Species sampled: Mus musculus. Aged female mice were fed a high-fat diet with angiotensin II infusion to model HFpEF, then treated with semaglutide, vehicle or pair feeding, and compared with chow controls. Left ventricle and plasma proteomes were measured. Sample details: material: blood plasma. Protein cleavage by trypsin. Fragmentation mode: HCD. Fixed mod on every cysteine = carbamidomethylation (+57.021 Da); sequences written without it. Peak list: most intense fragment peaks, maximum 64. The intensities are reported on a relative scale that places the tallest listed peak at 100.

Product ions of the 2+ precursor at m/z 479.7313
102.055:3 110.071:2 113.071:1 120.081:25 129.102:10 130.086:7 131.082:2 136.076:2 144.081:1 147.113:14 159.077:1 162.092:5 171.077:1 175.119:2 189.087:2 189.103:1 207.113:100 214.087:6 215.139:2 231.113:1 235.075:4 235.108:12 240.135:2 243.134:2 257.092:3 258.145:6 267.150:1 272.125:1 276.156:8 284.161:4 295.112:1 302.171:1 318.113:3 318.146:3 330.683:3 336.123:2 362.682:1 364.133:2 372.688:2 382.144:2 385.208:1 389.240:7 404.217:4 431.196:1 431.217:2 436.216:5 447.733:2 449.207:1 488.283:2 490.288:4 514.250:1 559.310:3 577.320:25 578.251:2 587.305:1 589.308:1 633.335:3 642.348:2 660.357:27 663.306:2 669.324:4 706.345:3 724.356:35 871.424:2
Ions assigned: 102.055: Imm-E | 120.081: Imm-F | 129.102: y1-H2O | 130.086: y1-NH3 | 147.113: y1 | 171.077: int ST-H2O | 189.087: int ST | 207.113: a2 | 215.139: int TL | 235.075: int M[+15.9949]S | 235.108: b2 | 243.134: int LE | 258.145: y2-H2O | 276.156: y2 | 284.161: int STL-H2O | 295.112: int FM[+15.9949] | 302.171: int STL | 318.113: int M[+15.9949]ST-H2O | 318.146: b3-CH4SO | 330.683: y6-CH4SO++ | 336.123: int M[+15.9949]ST | 362.682: y6++ | 364.133: b3-H2O | 382.144: b3 | 389.240: y3 | 404.217: y7-CH4SO++ | 431.217: int STLE | 436.216: y7++ | 447.733: precursor-CH4SO++ | 449.207: int M[+15.9949]STL | 490.288: y4 | 559.310: y5-H2O | 577.320: y5 | 660.357: y6-CH4SO | 706.345: y6-H2O | 724.356: y6 | 871.424: y7
Rank 1: SFM[+15.9949]STLEK (confidence 0.99)
Mods: oxidation on M3
Elemental formula: C41H67N9O15S
Error: +0.3 ppm
Intensity explained: 86%
From protein: Apolipoprotein A-IV (Apoa4, P06728)
Taxon: Mus musculus
Cleavage: one end was not made by the enzyme
Residues the ladder does not order: none